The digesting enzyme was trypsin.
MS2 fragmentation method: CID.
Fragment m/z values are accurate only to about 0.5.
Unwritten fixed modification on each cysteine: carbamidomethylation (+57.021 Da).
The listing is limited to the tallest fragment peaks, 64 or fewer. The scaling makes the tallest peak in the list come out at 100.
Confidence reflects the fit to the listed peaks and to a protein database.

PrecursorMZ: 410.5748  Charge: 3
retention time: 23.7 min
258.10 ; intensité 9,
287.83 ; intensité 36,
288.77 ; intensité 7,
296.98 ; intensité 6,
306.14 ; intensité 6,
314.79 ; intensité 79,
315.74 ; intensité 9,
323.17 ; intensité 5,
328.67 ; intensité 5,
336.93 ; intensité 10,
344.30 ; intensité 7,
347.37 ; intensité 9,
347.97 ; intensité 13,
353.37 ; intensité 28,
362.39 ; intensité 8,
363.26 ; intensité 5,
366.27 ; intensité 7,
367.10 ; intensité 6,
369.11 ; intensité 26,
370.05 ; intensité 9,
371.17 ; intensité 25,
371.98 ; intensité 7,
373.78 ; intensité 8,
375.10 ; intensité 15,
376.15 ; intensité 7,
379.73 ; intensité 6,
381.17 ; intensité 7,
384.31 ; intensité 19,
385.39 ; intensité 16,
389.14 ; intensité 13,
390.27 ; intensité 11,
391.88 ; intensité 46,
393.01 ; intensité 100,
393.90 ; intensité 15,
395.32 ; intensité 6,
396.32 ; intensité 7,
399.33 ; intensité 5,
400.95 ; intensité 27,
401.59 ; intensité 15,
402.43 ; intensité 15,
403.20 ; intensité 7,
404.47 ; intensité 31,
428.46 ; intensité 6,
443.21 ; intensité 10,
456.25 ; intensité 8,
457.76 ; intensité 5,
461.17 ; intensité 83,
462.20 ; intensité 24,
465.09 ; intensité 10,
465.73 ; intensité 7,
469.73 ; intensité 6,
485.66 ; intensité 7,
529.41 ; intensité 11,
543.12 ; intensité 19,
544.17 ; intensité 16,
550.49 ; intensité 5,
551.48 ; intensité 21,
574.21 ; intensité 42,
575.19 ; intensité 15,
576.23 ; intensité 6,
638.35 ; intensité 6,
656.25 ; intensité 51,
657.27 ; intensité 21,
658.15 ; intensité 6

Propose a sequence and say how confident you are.
GDKELLIGKEK
Certainty: 0.99

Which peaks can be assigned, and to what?
461.17 y4, 656.25 b6, 391.88 y10+++ or y7-H2O++, 574.21 y5, 287.83 y5++, 404.47 p-H2O+++, 400.95 y7++, 462.20 y4 13C, 657.27 b6 13C, 543.12 b5, 575.19 y5 13C, 529.41 y9++, 443.21 y4-H2O, 328.67 b6++